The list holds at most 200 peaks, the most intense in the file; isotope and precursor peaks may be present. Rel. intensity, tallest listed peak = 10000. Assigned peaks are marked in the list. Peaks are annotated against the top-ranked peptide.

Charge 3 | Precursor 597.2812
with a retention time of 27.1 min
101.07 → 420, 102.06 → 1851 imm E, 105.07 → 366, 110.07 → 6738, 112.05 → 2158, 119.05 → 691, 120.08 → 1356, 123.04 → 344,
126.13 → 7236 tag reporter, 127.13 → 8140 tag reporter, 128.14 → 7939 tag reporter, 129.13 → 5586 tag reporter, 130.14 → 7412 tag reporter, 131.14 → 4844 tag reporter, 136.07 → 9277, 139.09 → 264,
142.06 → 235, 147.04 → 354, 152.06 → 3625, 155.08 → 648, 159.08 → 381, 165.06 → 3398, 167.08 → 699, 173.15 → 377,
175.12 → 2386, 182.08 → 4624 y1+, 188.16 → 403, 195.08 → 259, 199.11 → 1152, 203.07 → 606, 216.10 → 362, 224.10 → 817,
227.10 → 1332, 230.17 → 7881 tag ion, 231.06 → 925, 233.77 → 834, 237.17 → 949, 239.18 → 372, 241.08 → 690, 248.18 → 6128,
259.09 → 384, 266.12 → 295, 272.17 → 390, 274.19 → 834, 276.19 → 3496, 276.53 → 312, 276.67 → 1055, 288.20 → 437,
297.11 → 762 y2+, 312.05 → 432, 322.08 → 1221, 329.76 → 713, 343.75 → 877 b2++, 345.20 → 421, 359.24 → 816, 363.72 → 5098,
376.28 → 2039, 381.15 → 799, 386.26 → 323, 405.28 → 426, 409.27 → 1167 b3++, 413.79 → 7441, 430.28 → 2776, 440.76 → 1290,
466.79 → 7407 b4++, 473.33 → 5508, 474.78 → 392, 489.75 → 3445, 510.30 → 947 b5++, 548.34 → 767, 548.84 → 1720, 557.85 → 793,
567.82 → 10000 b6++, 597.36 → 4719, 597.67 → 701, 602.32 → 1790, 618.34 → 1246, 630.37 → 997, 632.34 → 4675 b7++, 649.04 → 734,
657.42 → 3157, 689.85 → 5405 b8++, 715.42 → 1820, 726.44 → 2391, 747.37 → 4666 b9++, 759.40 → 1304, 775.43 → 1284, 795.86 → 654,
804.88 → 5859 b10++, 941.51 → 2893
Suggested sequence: [TMT6plex]-K[TMT6plex]VMDSDEDDDY
P(correct): 99%
Mods: a TMT 6/10/11-plex tag on the N-terminus and a TMT 6/10/11-plex tag on K1; Chemical formula: C69[13C]8H118N14[15N]2O30S; Calculated mass: 1788.8130 Da; Matched intensity: 46%; Source protein: Programmed cell death protein 5 (PDCD5, O14737); Observed mass: 1788.822 Da

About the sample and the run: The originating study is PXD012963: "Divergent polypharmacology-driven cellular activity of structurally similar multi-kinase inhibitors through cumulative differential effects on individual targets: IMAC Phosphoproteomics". Sample: Homo sapiens. Experimental condition: strain: NCI-H1155; material: cells; health: lung cancer cell line; dose: 1 µM; time: 3 h; extract: IMAC phosphopeptide enrichment; tmt channels: DMSO vehicle, foretinib, cabozantinib (duplicates each). Digest: trypsin. The data come from Q Exactive.